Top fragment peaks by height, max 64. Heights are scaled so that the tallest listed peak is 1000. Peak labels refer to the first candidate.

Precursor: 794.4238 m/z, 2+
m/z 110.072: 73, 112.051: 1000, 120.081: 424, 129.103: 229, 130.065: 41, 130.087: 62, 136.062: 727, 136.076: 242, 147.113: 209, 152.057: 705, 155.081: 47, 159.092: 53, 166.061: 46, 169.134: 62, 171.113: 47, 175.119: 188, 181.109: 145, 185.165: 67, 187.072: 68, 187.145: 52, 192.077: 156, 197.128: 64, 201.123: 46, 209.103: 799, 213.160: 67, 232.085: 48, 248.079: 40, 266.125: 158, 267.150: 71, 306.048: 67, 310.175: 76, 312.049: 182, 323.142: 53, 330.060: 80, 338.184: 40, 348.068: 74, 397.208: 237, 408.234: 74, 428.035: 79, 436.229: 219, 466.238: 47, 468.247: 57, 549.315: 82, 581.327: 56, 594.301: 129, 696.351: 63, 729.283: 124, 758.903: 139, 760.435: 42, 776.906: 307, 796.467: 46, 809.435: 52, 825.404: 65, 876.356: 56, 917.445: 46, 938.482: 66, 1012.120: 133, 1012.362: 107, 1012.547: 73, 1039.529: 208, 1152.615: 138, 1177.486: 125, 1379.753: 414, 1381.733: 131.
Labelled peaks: {"y1 +K": 147.113, "y2 +Y": 310.175, "y3 +S": 397.208, "y4 +A": 468.247, "y5 +L": 581.327, "y6 +D": 696.351, "y7 +E": 825.404, "y8 +L": 938.482, "y9 +T": 1039.529, "y10 +I": 1152.615, "y13 +GGL": 1379.753, "y14²⁺ +H": 758.903, "b2 +AH": 209.103, "b3 +G": 266.125, "b4 +G": 323.142, "b5 +L": 436.229, "b6 +I": 549.315, "y1-H2O": 129.103, "y1-NH3": 130.087, "a2": 181.109, "a5": 408.234, "imm(H)": 110.072, "imm(Y)": 136.076}
Possible sequences:
* AHGGLITLEDLASYK [99%]
Mods: none; Mass error: +1.7 ppm; Matched intensity: 39%; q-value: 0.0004; Source protein: Glutathione hydrolase proenzyme (CCNA_01035, A0A0H3C5B7); Protein's organism: Caulobacter vibrioides; Neutral mass: 1586.833 Da

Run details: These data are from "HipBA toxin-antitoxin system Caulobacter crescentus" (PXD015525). The sample was taken from Caulobacter vibrioides NA1000. Cells lysed by pressure disruption, TCA/acetone protein precipitation, Lys-C/trypsin digestion, SCX fractionation, Fe-IMAC phosphopeptide enrichment; nano-LC C18 reversed phase, Q Exactive data-dependent MS/MS, positive mode. Conditions of this sample: strain: NA1000; material: cells; genotype: wild type; time: exponential phase; medium: PYE; extract: SCX fraction, IMAC phosphopeptide enrichment. Protease: trypsin. MS2 spectra: HCD, acquired on Q Exactive.